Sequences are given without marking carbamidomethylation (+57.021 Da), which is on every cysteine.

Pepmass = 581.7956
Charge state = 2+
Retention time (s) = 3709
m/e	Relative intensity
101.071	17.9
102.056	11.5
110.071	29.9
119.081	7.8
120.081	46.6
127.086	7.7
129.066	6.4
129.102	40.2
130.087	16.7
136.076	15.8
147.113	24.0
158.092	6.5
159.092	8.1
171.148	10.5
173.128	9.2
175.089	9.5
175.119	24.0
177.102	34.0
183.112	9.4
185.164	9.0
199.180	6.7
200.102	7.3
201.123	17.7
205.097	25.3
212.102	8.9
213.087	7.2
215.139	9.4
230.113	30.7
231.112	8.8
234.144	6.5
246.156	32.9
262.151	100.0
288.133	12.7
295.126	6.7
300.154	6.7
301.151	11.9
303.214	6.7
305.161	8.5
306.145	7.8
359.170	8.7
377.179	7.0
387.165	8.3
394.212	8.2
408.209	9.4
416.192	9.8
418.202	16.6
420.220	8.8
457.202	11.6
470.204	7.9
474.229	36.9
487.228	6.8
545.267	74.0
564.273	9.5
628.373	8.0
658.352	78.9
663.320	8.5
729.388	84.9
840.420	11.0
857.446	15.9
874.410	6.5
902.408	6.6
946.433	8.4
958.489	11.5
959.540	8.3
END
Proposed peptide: GFTQAIAPDSR [confident, 99%]
PTMs: none
Elemental formula: C50H79N15O17
Calculated mass: 1161.5778 Da
Precursor error: -1.0 ppm
Matched intensity: 62%
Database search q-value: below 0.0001
Organism: Mus musculus
Precursor neutral mass: 1161.577 Da
Order not fixed by the main ion series: G1-F2
Peak annotations: 262.151 is y2 | 729.388 is y7 | 658.352 is y6 | 545.267 is y5 | 120.081 is immonium F | 474.229 is y4 | 177.102 is a2 | 230.113 is int TQ | 205.097 is b2 | 175.119 is y1 | 101.071 is immonium Q | 857.446 is y8 | 288.133 is b3-H2O | 301.151 is int TQA | 457.202 is y4-NH3 | 958.489 is y9 | 840.420 is y8-NH3 | 416.192 is b4-H2O | 212.102 is int TQ-H2O | 420.220 is y8-H2O²⁺ | 359.170 is y3-H2O | 306.145 is b3 | 200.102 is int QA | 213.087 is int PD | 377.179 is y3 | 487.228 is b5-H2O | 158.092 is y1-NH3

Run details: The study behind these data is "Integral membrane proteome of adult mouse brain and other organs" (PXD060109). organism=Mus musculus. The sample: genotype: wild type; material: spleen; extract: integral membrane fraction (carbonate-extracted); time: adult. Digestion was done with trypsin.